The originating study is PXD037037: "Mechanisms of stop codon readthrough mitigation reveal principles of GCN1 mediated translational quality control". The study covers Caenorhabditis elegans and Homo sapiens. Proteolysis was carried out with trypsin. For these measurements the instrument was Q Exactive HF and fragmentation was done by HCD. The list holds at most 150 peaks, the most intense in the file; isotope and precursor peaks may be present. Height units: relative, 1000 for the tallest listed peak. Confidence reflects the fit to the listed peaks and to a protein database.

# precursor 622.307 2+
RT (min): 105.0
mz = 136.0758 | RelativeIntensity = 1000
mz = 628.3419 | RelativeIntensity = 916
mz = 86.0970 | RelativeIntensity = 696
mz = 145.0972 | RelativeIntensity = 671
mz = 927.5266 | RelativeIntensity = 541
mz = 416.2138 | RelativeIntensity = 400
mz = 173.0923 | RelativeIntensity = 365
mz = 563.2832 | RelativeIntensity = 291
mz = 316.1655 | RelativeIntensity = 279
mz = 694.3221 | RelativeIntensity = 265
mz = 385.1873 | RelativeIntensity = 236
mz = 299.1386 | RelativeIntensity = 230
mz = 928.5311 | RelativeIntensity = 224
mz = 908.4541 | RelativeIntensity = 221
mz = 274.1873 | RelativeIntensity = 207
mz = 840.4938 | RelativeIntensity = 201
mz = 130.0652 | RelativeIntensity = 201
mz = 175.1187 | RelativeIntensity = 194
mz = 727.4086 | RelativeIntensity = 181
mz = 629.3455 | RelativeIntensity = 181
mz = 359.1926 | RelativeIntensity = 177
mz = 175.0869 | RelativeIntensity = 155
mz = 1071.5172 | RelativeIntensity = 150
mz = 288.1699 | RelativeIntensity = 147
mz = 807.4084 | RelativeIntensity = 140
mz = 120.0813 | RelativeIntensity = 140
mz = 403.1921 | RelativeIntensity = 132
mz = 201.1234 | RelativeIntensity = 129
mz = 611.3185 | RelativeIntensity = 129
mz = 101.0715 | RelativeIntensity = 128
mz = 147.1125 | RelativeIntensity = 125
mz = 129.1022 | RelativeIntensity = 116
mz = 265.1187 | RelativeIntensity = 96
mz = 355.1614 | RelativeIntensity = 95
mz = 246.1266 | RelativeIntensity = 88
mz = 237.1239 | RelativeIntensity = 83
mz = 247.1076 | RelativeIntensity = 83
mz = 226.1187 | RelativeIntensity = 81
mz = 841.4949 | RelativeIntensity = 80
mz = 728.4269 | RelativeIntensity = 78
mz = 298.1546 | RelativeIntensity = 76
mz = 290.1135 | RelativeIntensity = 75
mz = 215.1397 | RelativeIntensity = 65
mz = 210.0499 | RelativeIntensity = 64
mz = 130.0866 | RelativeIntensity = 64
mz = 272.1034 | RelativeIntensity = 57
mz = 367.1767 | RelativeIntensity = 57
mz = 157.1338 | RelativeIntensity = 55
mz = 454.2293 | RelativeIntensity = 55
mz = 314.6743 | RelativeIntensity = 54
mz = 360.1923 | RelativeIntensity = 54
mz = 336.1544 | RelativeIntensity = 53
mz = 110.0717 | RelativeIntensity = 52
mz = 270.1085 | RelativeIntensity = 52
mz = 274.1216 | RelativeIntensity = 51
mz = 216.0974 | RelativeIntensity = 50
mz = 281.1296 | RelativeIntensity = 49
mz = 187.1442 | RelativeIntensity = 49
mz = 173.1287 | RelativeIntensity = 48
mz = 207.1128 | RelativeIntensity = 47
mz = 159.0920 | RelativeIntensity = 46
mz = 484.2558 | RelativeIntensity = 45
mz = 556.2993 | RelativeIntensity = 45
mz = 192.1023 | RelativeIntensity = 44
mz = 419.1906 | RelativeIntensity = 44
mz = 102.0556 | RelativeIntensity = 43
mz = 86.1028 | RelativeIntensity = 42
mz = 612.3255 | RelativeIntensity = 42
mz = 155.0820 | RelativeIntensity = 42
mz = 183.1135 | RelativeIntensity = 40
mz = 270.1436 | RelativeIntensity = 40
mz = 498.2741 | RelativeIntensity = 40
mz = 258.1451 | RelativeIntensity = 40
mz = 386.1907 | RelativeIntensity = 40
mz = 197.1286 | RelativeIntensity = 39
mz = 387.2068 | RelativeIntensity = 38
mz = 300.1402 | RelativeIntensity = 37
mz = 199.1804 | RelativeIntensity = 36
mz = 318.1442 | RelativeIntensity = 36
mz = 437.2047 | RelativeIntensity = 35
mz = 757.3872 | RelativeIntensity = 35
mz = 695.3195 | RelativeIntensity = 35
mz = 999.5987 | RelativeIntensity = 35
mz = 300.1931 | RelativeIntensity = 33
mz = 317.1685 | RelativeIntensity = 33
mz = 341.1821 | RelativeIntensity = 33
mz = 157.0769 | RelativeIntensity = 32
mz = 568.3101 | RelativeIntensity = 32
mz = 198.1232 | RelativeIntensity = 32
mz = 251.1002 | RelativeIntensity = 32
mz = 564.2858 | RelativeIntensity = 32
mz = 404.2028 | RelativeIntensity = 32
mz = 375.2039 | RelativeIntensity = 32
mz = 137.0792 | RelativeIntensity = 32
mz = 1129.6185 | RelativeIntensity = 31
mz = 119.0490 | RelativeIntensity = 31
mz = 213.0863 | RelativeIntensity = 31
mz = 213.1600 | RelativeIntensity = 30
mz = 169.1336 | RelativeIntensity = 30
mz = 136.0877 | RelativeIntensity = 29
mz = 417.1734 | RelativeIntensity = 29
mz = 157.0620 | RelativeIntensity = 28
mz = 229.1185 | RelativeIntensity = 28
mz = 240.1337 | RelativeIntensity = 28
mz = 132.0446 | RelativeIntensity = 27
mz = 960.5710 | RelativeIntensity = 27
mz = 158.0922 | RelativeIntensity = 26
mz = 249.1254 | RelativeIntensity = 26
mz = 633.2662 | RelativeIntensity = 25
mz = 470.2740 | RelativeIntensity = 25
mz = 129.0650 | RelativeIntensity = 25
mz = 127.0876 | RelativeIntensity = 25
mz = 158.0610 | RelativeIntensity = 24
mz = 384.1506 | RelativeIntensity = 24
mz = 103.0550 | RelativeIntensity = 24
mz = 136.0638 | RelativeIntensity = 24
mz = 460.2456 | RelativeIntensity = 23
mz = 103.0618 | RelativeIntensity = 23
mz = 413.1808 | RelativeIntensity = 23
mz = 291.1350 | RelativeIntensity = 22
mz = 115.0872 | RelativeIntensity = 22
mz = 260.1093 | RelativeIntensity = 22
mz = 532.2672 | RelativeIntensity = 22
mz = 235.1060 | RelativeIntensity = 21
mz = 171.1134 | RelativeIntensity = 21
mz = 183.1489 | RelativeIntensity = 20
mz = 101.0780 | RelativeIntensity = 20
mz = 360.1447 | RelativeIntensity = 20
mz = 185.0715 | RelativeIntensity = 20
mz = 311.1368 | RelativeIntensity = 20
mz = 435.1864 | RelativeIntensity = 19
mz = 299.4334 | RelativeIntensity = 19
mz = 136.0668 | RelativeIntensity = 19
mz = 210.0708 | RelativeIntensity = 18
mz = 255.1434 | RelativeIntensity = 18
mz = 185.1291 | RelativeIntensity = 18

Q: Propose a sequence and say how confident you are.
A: TAYTIMFGPDK
Match probability: 0.99
Lower-ranked matches: none found

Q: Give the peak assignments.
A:
86.0970,L/I immonium
120.0813,F immonium
129.1022,y1-18
130.0866,y1-17
136.0758,Y immonium
137.0792,Y immonium M+1
145.0972,a2
147.1125,y1
155.0820,b2-18
173.0923,b2
187.1442,internal-TI-28
197.1286,internal-TI-18
207.1128,internal-AY-28
213.0863,internal-PD
215.1397,internal-TI
235.1060,internal-AY
237.1239,internal-YT-28
247.1076,internal-YT-18
265.1187,internal-YT
270.1085,internal-GPD
318.1442,b3-18
336.1544,b3
341.1821,y3-18
359.1926,y3
360.1923,y3 M+1
404.2028,y7^2+
416.2138,y4
417.1734,internal-FGPD
419.1906,b4-18
437.2047,b4
563.2832,y5
564.2858,y5 M+1
694.3221,y6
695.3195,y6 M+1
807.4084,y7
908.4541,y8
1071.5172,y9

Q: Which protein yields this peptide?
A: Calnexin (cnx-1, P34652, Caenorhabditis elegans), residues 175 to 185.

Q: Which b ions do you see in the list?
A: b2, b3 and b4.

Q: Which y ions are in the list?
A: y1, y3, y4, y5, y6, y7, y8 and y9.